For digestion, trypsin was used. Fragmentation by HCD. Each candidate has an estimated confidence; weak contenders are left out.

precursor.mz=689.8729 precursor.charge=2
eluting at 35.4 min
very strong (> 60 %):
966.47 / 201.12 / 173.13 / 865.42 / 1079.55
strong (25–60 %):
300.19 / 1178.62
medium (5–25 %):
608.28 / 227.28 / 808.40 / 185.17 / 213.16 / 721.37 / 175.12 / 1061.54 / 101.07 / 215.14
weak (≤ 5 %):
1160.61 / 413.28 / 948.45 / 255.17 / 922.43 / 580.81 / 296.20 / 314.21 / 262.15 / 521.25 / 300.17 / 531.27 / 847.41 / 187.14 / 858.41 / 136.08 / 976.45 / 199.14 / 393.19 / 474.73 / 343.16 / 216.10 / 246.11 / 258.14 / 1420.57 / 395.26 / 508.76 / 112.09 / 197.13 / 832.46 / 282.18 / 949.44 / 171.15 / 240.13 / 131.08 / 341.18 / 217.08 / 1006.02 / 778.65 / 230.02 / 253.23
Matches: {"TVVLTGSLSQMSR": "near certain"}
Mods: none; Elemental formula: C57H103N17O20S; Theoretical neutral mass: 1377.7286 Da; Precursor mass error: +1.9 ppm; Bond coverage: 11 of 12; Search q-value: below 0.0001; Measured neutral mass: 1377.731 Da
Ion assignments: 175.12 [y1], 262.15 [y2], 393.19 [y3], 521.25 [y4], 608.28 [y5], 721.37 [y6], 808.40 [y7], 865.42 [y8], 966.47 [y9], 1079.55 [y10], 1178.62 [y11], 201.12 [b2], 300.19 [b3], 413.28 [b4], 847.41 [y8-H2O], 948.45 [y9-H2O], 949.44 [y9-NH3], 474.73 [y9-H2O++], 1061.54 [y10-H2O], 531.27 [y10-H2O++], 1160.61 [y11-H2O], 580.81 [y11-H2O++], 282.18 [b3-H2O], 395.26 [b4-H2O], 173.13 [a2], 171.15 [int(VV-CO)], 185.17 [int(VL-CO)], 187.14 [int(LT-CO)], 197.13 [int(LT-H2O)], 199.14 [int(VV)], 213.16 [int(VL)], 215.14 [int(LT)], 216.10 [int(SQ)], 240.13 [int(GSL-H2O)], 246.11 [int(TGS)], 258.14 [int(GSL)], 296.20 [int(VLT-H2O)], 314.21 [int(VLT)], 101.07 [imm. Q], 112.09 [imm. R-NH3]